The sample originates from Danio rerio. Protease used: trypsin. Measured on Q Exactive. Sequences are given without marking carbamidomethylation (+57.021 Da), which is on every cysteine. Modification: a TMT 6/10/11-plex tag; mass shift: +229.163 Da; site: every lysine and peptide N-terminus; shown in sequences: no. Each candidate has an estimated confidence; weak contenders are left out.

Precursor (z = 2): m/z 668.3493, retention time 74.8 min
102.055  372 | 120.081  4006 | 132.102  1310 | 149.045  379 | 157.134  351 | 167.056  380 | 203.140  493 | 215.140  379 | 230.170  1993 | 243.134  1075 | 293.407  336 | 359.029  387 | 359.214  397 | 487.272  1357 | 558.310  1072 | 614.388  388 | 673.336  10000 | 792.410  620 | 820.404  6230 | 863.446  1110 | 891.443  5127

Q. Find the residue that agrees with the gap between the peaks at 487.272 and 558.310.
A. A residue mass of 71.037, that of alanine (A), matches the observed gap of 71.038.

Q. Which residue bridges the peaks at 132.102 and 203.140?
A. Difference 71.038, in line with alanine (A) (residue mass 71.037).

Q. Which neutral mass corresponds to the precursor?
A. 1334.684 Da; that is (m/z − 1.00728) times 2.

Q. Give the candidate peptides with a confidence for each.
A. EQADFAIEAL - 99%

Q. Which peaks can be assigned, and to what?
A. 673.336 -> b4+ | 820.404 -> b5+ | 891.443 -> b6+ | 120.081 -> immonium F | 230.170 -> intact tag | 487.272 -> b2+ | 132.102 -> y1+ | 863.446 -> a6+ | 243.134 -> internal IE | 558.310 -> b3+ | 792.410 -> a5+ | 203.140 -> y2+ | 359.214 -> b1+ | 215.140 -> internal IE-CO | 102.055 -> immonium E

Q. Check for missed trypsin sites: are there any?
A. Missed sites: 0.

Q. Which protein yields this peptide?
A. Myosin-11a isoform X1 (myh11a, A0A8M9QFE6), residues 422 to 431.

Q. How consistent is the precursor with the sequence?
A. Calculation gives m/z 668.3533, hence an error of -6.0 ppm.